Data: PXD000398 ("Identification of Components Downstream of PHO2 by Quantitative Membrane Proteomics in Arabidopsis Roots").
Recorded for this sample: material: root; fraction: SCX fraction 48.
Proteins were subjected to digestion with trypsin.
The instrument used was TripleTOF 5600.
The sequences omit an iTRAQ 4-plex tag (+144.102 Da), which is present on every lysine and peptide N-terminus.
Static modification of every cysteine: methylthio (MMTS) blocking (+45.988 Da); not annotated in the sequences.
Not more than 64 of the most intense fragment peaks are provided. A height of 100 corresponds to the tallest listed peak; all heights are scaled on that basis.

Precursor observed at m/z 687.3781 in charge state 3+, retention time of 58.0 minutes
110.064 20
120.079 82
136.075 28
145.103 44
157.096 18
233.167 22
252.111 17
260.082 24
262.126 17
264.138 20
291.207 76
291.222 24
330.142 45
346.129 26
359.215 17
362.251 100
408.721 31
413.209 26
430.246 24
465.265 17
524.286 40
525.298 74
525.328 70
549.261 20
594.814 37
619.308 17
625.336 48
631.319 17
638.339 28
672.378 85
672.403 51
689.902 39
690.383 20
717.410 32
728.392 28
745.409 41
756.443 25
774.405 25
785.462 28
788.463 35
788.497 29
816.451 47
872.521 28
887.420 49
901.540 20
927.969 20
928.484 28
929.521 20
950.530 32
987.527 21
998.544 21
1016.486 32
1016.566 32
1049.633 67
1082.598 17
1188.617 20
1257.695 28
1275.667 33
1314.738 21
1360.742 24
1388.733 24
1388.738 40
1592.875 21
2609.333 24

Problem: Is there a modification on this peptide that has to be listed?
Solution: No.

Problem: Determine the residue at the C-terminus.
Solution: Lysine (K)

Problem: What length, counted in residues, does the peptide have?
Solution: A total of 16 residues.

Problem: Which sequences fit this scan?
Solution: {"ERPAFALSGDSLFYAK": "99%"}

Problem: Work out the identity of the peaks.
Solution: 362.251 = y(2); 672.378 = y(4); 120.079 = immonium F; 816.451 = b(6); 745.409 = b(5); 594.814 = b(10)++; 1275.667 = b(11); 717.410 = a(5); 1016.566 = b(8); 408.721 = b(6)++; 728.392 = b(5)-NH3; 785.462 = y(5); 136.075 = immonium Y; 430.246 = b(2); 1388.733 = b(12); 998.544 = b(8)-H2O; 987.527 = y(7); 1188.617 = b(10); 901.540 = a(7); 929.521 = b(7); 465.265 = b(7)++

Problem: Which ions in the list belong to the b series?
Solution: b2, b5, b6, b7, b8, b10, b11 and b12.

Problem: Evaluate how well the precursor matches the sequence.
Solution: The m/z should be 687.3733 in theory, so the error is +6.9 ppm.